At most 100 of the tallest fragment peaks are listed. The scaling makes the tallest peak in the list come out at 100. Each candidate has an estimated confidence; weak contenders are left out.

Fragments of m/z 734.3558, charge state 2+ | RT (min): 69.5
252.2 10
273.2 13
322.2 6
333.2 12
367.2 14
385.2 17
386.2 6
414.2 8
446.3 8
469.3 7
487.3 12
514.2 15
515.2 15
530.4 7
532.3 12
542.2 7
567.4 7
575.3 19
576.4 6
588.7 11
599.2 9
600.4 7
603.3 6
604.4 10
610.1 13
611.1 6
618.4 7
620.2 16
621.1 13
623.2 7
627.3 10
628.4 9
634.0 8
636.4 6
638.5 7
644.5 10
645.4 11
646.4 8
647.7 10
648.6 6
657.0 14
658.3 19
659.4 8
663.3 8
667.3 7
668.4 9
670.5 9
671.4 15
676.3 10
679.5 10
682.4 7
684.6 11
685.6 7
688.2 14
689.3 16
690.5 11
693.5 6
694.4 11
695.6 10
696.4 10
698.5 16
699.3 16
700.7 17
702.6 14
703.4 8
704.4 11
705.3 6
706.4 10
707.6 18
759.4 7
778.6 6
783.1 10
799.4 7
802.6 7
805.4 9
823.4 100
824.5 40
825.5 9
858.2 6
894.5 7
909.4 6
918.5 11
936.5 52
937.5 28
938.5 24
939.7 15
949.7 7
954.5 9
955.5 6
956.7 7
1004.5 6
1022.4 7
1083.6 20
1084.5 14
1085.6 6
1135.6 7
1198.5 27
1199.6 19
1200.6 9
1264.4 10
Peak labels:
- y3 +EGK, 333.2
- y4 +L, 446.3
- y5 +E, 575.3
- y7 +TM[Oxidation], 823.4
- y8 +L, 936.5
- y9 +F, 1083.6
- y10 +D, 1198.5
- y11^2+ +N, 657.0
- b3 +[Acetyl]-LND, 385.2
- b4 +F, 532.3
- b5 +L, 645.4
- b8 +TM[Oxidation]E, 1022.4
- b9 +L, 1135.6
- y7-H2O, 805.4
- y8-H2O, 918.5
- b2-H2O, 252.2
- b3-H2O, 367.2
- b4-H2O, 514.2
- b4-NH3, 515.2
- b5-H2O, 627.3
- b8-H2O, 1004.5
- b3 M+1, 386.2
- y5 M+1, 576.4
- y7 M+1, 824.5
- y8 M+1, 937.5
- y9 M+1, 1084.5
- y10 M+1, 1199.6
Matches:
- [Acetyl]-LNDFLTM[Oxidation]ELEGK | 0.80
- anything else | 0.20
Neutral mass: 1466.697 Da

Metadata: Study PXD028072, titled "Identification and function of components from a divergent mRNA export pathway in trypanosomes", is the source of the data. Material from Trypanosoma cruzi Dm28c was analysed. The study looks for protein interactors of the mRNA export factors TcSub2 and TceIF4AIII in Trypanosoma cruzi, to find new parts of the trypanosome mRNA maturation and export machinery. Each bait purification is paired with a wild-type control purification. Recorded for this sample: strain: Dm28c; genotype: wild type. Protein cleavage by trypsin. The experiment used LTQ Orbitrap XL ETD as its mass spectrometer. The fragment scans are low resolution (about ±0.5 m/z).